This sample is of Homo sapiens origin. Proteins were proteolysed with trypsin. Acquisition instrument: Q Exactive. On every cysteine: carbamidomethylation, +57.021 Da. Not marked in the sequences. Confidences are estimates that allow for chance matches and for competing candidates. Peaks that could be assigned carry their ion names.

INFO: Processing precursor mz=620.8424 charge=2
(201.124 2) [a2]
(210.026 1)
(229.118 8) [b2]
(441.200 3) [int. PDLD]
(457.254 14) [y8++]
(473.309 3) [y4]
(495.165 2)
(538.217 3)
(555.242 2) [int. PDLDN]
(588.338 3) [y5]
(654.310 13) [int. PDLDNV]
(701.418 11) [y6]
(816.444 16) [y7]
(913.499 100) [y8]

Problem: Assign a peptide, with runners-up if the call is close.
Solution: LDVPDLDNVIK
Assignment confidence: 0.99
Next best: n/a